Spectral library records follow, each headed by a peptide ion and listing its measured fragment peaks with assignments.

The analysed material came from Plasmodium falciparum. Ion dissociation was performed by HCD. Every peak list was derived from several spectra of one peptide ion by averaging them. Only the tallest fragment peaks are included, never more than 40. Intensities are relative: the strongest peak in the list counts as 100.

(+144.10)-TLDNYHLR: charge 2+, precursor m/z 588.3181
[110.072, 30](imm. H) [136.076, 6](imm. Y) [145.108, 25](intact tag) [158.093, 5](y(1)-NH3)
[175.120, 53](y(1)) [218.162, 29](a(1)) [246.158, 25](b(1)) [251.151, 7](HL internal)
[271.178, 5](y(2)-NH3) [288.204, 12](y(2)) [291.216, 16] [348.238, 9]
[359.243, 5](b(2)) [408.237, 12](y(3)-NH3) [415.174, 5](NYH internal) [425.264, 11](y(3))
[430.725, 7] [444.722, 10](b(6)^2+) [474.270, 33](b(3)) [566.307, 6]
[571.295, 4] [578.313, 5] [579.314, 13](prec-H2O^2+) [579.808, 21](prec-NH3^2+)
[643.284, 4] [685.345, 9](y(5)-NH3) [702.371, 64](y(5)) [723.382, 9](a(5))
[744.334, 5] [751.378, 23](b(5)) [800.372, 5](y(6)-NH3) [817.398, 26](y(6))
[857.418, 4] [860.441, 5](a(6)) [888.438, 8](b(6)) [930.483, 41](y(7))
[987.504, 6] [1013.518, 7] [1014.507, 11] [1031.530, 100]
How sure: near certain

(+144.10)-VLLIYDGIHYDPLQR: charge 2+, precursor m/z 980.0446
[110.071, 6](imm. H) [130.065, 5] [136.076, 8](imm. Y) [145.108, 11](intact tag)
[175.119, 6](y(1)) [244.177, 6](b(1)) [291.215, 17] [357.262, 13](b(2))
[384.236, 21] [392.263, 9] [402.247, 10] [442.351, 11](a(3))
[444.257, 73] [470.346, 22](b(3)) [484.262, 7] [487.336, 4]
[496.286, 5](y(4)-NH3) [497.320, 23] [506.306, 5] [513.314, 100](y(4))
[515.330, 10] [541.284, 46] [543.326, 47] [563.327, 18]
[583.430, 13](b(4)) [584.352, 44] [597.649, 5] [597.984, 4]
[602.364, 19] [662.402, 8] [688.352, 29] [690.396, 43]
[697.436, 25] [759.388, 12] [803.479, 8] [806.427, 9]
[874.413, 7] [893.457, 13] [918.543, 4](b(7)) [988.458, 6]
How sure: near certain

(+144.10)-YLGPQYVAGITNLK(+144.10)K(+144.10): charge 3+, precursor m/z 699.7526
[136.076, 100](imm. Y) [145.109, 82](intact tag) [226.119, 31](PQ internal) [258.194, 20]
[272.161, 24](GIT internal) [280.178, 18](a(1)) [291.216, 58](y(1)) [308.173, 50](b(1))
[373.221, 16] [389.183, 17](PQY internal) [421.258, 28](b(2)) [433.731, 22]
[446.298, 29](y(5)^2+) [478.279, 51](b(3)) [491.311, 18] [519.309, 23]
[531.351, 26](y(7)^2+) [538.316, 17] [563.413, 34](y(2)) [566.869, 37](y(8)^2+)
[616.403, 19](y(9)^2+) [659.388, 18] [676.497, 23](y(3)) [694.082, 19](prec-NH3^3+)
[697.937, 17](y(10)^2+) [704.394, 40] [746.420, 18] [790.542, 30](y(4))
[810.492, 32](y(12)^2+) [838.457, 20](a(6)) [839.002, 42](y(13)^2+) [866.456, 61](b(6))
[891.589, 80](y(5)) [895.544, 24](y(14)^2+) [965.521, 18](b(7)) [977.076, 29]
[1061.695, 59](y(7)) [1093.584, 20](b(9)) [1132.733, 67](y(8)) [1231.802, 21](y(9))
How sure: near certain

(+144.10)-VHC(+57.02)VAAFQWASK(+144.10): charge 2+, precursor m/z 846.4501
[110.071, 47](imm. H) [136.076, 11] [145.108, 47](intact tag) [155.093, 14]
[159.092, 11](imm. W) [216.183, 16](a(1)) [244.178, 17](b(1)) [276.135, 14](FQ internal)
[288.146, 13] [291.216, 85](y(1)) [298.097, 32](HC(+57.02) internal) [331.144, 10](C(+57.02)VA internal)
[378.248, 100](y(2)) [379.155, 10] [381.237, 30](b(2)) [397.166, 15](HC(+57.02)V internal)
[402.246, 14] [449.285, 72](y(3)) [450.258, 22] [468.203, 12](HC(+57.02)VA internal)
[513.274, 14](a(3)) [539.239, 10] [541.269, 39](b(3)) [549.328, 25]
[612.342, 10](a(4)) [635.365, 68](y(4)) [640.337, 32](b(4)) [711.375, 44](b(5))
[724.866, 20](y(11)^2+) [746.398, 19](y(5)-NH3) [763.424, 23](y(5)) [782.412, 34](b(6))
[910.492, 34](y(6)) [929.480, 10](b(7)) [981.529, 31](y(7)) [1052.567, 47](y(8))
[1057.540, 10](b(8)) [1151.635, 26](y(9)) [1311.665, 26](y(10)) [1448.727, 10](y(11))
How sure: near certain

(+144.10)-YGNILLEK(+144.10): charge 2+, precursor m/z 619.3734
[110.072, 40] [129.102, 14] [136.076, 13](imm. Y) [145.109, 52](intact tag)
[147.113, 7] [175.119, 7] [183.150, 5] [228.135, 7](NI internal)
[228.183, 11] [280.179, 6](a(1)) [285.156, 10](GNI internal) [291.216, 100](y(1))
[308.173, 10](b(1)) [335.136, 6] [388.270, 11] [393.236, 10]
[402.248, 19](y(2)-H2O) [404.301, 6] [405.258, 7] [420.227, 5]
[420.258, 35](y(2)) [448.221, 5] [451.244, 7](a(3)) [479.239, 45](b(3))
[486.286, 7] [490.312, 6] [533.343, 35](y(3)) [564.328, 19](a(4))
[592.323, 33](b(4)) [610.865, 8](prec-NH3^2+) [646.428, 32](y(4)) [654.400, 6]
[688.412, 9] [705.408, 16](b(5)) [759.513, 7](y(5)) [785.467, 8]
[818.493, 5](b(6)) [930.578, 13](y(7)) [961.495, 7] [1093.645, 19]
How sure: near certain

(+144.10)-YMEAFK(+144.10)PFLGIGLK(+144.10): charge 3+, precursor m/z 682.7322
[136.076, 23](imm. Y) [143.117, 7] [145.107, 20](intact tag) [183.112, 7]
[228.134, 14](GIG internal) [291.215, 71](y(1)) [301.199, 10] [348.237, 13]
[404.299, 38](y(2)) [459.317, 8] [461.321, 64](y(3)) [515.786, 29]
[528.780, 19] [529.783, 100](b(6)^2+) [568.255, 31](b(3)) [574.405, 15](y(4))
[612.366, 20] [620.354, 7](EAFK(+144.10) internal) [630.919, 21](y(9)^2+) [631.425, 92](y(5))
[637.845, 27] [639.294, 28](b(4)) [651.844, 29](b(8)^2+) [694.388, 8]
[704.451, 9](y(10)^2+) [708.386, 9](b(9)^2+) [736.898, 10](b(10)^2+) [739.972, 12](y(11)^2+)
[743.406, 12] [744.509, 24](y(6)) [751.393, 8] [786.362, 8](b(5))
[804.492, 8](y(12)^2+) [817.380, 7] [870.012, 24](y(13)^2+) [891.577, 8](y(7))
[914.458, 13] [947.481, 24] [951.545, 28] [988.631, 39](y(8))
How sure: near certain